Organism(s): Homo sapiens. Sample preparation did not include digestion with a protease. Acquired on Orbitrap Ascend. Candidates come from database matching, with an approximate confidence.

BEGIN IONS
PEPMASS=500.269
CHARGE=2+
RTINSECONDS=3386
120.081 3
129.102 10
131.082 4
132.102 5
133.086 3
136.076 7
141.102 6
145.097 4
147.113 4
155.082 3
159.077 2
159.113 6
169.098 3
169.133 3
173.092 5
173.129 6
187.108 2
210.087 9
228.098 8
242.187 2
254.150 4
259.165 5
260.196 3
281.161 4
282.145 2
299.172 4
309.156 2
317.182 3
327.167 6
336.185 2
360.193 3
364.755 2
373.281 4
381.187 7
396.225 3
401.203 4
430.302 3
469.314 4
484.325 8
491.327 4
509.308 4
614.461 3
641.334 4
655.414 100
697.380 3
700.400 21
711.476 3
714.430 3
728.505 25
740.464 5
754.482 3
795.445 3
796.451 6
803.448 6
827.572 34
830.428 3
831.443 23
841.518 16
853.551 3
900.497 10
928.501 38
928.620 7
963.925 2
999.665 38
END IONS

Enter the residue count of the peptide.
9 amino acid residues.

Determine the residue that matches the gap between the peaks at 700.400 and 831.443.
The spacing comes out at 131.043. That corresponds to methionine (M), residue mass 131.040.

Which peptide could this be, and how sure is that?
APMSEPRVL
Match confidence: high
Runners-up: none close

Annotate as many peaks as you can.
132.102 y(1) | 141.102 a(2) | 169.098 b(2) | 484.325 y(4) | 700.400 y(6) | 831.443 y(7) | 928.501 y(8)
Probable second peptide in the scan: GTSVPQGLLK (2+), giving 147.113 y(1) | 159.077 b(2) | 260.196 y(2) | 373.281 y(3) | 430.302 y(4) | 655.414 y(6) | 754.482 y(7) | 841.518 y(8)